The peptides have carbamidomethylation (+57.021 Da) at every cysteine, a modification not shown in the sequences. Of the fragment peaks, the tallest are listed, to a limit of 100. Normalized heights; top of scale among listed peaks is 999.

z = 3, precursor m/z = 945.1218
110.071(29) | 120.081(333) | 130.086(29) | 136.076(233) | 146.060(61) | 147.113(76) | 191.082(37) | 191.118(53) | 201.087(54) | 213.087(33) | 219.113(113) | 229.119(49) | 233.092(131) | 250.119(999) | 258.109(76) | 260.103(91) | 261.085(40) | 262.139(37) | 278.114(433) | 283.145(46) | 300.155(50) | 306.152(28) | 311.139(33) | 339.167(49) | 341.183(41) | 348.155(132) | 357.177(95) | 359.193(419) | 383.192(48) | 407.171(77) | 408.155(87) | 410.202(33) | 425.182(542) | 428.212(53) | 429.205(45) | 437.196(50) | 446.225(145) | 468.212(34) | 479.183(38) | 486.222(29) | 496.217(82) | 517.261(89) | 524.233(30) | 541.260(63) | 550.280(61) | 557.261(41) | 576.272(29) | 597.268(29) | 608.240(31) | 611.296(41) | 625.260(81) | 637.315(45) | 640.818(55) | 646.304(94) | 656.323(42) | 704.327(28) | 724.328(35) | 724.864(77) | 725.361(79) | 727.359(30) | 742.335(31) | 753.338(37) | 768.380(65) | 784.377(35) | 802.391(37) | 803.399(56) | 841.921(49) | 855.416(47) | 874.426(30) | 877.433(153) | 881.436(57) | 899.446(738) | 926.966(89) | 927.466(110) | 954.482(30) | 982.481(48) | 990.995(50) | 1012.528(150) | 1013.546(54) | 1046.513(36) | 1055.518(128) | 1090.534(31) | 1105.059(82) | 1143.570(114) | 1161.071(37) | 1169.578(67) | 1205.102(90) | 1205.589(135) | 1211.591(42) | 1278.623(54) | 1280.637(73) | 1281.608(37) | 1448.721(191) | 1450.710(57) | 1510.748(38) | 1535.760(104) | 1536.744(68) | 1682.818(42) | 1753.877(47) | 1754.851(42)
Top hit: NYFAEVEQVAFSPAHMIPGVEASPDK
Probability correct: 0.99
Chemical formula: C128H189N31O40S
Calculated mass: 2832.3429 Da
Backbone bonds with an ion: 22 of 25
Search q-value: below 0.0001
Observed mass: 2832.344 Da
Order not shown by the fragments: N1-Y2, P13-A14, G19-V20
Marked peaks:
- Imm-H, 110.071
- Imm-F, 120.081
- y1-NH3, 130.086
- Imm-Y, 136.076
- y1, 147.113
- int(FA-CO), 191.118
- int(AE), 201.087
- int(PD), 213.087
- int(FA), 219.113
- int(EV), 229.119
- a2, 250.119
- int(EQ), 258.109
- b2-H2O, 260.103
- b2-NH3, 261.085
- y2, 262.139
- b2, 278.114
- int(YF-CO), 283.145
- int(AEV), 300.155
- int(YF), 311.139
- int(VEQ-H2O), 339.167
- y3-H2O, 341.183
- int(FAE), 348.155
- int(VEQ), 357.177
- y3, 359.193
- int(PGVE), 383.192
- b3-H2O, 407.171
- b3-NH3, 408.155
- b3, 425.182
- y4-H2O, 428.212
- int(PAHM), 437.196
- y4, 446.225
- int(EVEQ), 486.222
- b4, 496.217
- y5, 517.261
- int(PGVEAS), 541.260
- int(PAHMI), 550.280
- a5, 597.268
- b5-NH3, 608.240
- b5, 625.260
- y12++, 640.818
- y6, 646.304
- b6, 724.328
- y14++, 724.864
- y14++ M+1, 725.361
- y7-H2O, 727.359
- y15++, 768.380
- y8-H2O, 784.377
- y8, 802.391
- y16++, 841.921
- y17++, 877.433
- y9-H2O, 881.436
- y9, 899.446
- y18++, 926.966
- y18++ M+1, 927.466
- y19-NH3++, 982.481
- y19++, 990.995
- y10, 1012.528
- y20-H2O++, 1046.513
- y20++, 1055.518
- y21++, 1105.059
- y11, 1143.570
- y22++, 1169.578
- y23++, 1205.102
- y24++, 1278.623
- y12, 1280.637
- y14, 1448.721
- y15, 1535.760
- y16, 1682.818

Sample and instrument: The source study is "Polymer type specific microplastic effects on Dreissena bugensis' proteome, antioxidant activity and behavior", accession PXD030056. Sampled organism(s): Dreissena rostriformis bugensis. Digestive gland lysed in urea/thiourea/CHAPS buffer, sonicated, reduced, alkylated and trypsin-digested in solution; nano-LC on PepMap C18 (50 cm) with 170 min gradient; Q Exactive HF-X data-dependent acquisition, top 15. The digest was prepared with trypsin. Mass spectrometer: Q Exactive HF-X.